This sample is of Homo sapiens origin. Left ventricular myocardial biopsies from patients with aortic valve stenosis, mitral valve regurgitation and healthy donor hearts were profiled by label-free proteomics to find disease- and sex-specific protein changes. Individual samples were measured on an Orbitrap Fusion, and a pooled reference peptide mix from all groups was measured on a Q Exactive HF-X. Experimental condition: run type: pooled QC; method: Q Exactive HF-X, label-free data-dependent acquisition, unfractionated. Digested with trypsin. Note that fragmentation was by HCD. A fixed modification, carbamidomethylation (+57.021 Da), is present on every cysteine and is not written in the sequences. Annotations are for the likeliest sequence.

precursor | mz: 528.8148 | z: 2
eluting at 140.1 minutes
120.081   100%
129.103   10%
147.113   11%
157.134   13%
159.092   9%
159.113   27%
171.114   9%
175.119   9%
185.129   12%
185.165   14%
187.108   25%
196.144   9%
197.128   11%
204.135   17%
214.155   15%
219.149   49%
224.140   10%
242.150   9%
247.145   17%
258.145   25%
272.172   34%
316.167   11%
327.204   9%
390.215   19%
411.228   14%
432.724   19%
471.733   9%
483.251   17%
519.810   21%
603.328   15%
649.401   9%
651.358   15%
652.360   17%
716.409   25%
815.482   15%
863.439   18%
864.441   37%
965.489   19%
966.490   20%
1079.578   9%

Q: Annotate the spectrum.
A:
- y1-H2O, 129.10
- y1, 147.11
- imm W, 159.09
- y2-NH3, 187.11
- y2, 204.14
- a2, 214.16
- b2-H2O, 224.14
- b2, 242.15
- int(VLN), 327.20
- y3, 390.22
- parent-H2O++, 519.81
- y5, 603.33
- b6-H2O, 649.40
- y6, 716.41
- y7, 815.48

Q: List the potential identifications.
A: QLVLNVWGK (99%)

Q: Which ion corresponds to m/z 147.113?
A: The ion observed at m/z 147.113 is y1. It represents the last residue (K), charge 1+.

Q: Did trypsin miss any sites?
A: None present.